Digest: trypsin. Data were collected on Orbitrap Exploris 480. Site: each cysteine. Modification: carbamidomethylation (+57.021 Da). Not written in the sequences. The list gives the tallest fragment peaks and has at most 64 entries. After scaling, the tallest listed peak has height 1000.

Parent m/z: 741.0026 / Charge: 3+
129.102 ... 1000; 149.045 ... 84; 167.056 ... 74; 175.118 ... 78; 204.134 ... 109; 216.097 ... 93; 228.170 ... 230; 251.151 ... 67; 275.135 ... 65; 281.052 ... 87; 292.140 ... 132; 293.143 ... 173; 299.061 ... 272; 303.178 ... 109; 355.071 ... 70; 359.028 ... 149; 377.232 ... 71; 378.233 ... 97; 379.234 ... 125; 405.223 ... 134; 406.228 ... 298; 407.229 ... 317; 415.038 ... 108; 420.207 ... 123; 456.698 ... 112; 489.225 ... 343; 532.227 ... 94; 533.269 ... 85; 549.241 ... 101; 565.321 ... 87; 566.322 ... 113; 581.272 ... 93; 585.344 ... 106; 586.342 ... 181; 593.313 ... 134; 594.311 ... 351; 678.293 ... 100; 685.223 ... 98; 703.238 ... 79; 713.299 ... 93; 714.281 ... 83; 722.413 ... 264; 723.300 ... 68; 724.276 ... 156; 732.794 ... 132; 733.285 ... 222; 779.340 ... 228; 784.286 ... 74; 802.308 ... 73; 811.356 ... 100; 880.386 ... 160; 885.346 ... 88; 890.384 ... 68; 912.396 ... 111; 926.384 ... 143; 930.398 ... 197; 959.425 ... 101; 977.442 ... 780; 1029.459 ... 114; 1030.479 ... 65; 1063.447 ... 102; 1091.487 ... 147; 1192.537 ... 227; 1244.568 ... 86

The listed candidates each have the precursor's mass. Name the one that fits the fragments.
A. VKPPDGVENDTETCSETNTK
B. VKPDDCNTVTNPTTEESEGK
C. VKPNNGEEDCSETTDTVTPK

Candidate B. Match counts for b and y ions: 2 for A, 15 for B and 1 for C.

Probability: 99%
Assigned peaks: y1-H2O = 129.102; y2 = 204.134; b2 = 228.170; y5^2 = 275.135; y4 = 420.207; b8-H2O^2 = 456.698; y9^2 = 489.225; y5-NH3 = 532.227; y5 = 549.241; y6 = 678.293; PDDCNT internal = 703.238; y7 = 779.340; y8 = 880.386; b8-H2O = 912.396; b8 = 930.398; y9-H2O = 959.425; y9 = 977.442; b9 = 1029.459; y10 = 1091.487; y11 = 1192.537; b11 = 1244.568